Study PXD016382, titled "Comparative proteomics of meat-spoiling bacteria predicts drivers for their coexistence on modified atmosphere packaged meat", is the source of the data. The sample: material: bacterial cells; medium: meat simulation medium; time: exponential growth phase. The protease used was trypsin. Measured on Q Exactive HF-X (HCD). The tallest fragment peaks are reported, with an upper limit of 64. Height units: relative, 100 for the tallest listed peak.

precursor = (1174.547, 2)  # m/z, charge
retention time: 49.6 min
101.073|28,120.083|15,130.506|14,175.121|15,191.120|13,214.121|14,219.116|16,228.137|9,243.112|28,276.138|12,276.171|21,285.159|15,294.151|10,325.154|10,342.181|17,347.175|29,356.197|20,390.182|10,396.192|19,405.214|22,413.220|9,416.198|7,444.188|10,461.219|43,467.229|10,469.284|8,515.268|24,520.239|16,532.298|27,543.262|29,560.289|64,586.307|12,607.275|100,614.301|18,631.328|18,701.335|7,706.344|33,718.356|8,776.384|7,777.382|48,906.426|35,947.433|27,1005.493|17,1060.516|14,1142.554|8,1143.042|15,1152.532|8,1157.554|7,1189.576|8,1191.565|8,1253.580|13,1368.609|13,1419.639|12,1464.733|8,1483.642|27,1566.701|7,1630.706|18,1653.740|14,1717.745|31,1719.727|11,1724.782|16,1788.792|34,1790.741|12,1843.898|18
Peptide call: AFQNVASFDDTM[+15.9949]VEAVSDETR (highly likely, 90%)
Modified residues: oxidation on M12 | Theoretical neutral mass: 2347.0274 Da | Cleavages seen: 19 of 20 | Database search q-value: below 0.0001 | Protein: Universal stress protein (KII88_08655, A0AB35G1F1) | Species: Leuconostoc gelidum
Assignments:
101.073|28 Q immonium,120.083|15 F immonium,130.506|14 unassigned,175.121|15 y1,191.120|13 a2,214.121|14 internal-NV,219.116|16 b2,228.137|9 unassigned,243.112|28 internal-QN,276.138|12 internal-FQ,276.171|21 y2,285.159|15 internal-NVA,294.151|10 unassigned,325.154|10 unassigned,342.181|17 internal-QNV,347.175|29 b3,356.197|20 unassigned,390.182|10 internal-FQN,396.192|19 unassigned,405.214|22 y3,413.220|9 internal-QNVA,416.198|7 unassigned,444.188|10 b4-NH3,461.219|43 b4,467.229|10 unassigned,469.284|8 unassigned,515.268|24 unassigned,520.239|16 y4,532.298|27 a5,543.262|29 b5-NH3,560.289|64 b5,586.307|12 unassigned,607.275|100 y5,614.301|18 b6-NH3,631.328|18 b6,701.335|7 b7-NH3,706.344|33 y6,718.356|8 b7,776.384|7 unassigned,777.382|48 y7,906.426|35 y8,947.433|27 unassigned,1005.493|17 y9,1060.516|14 unassigned,1142.554|8 unassigned,1143.042|15 unassigned,1152.532|8 y10,1157.554|7 unassigned,1189.576|8 y11-CH4SO,1191.565|8 unassigned,1253.580|13 y11,1368.609|13 y12,1419.639|12 y13-CH4SO,1464.733|8 unassigned,1483.642|27 y13,1566.701|7 y14-CH4SO,1630.706|18 y14,1653.740|14 y15-CH4SO,1717.745|31 y15,1719.727|11 unassigned,1724.782|16 b16-NH3,1788.792|34 y16,1790.741|12 unassigned,1843.898|18 unassigned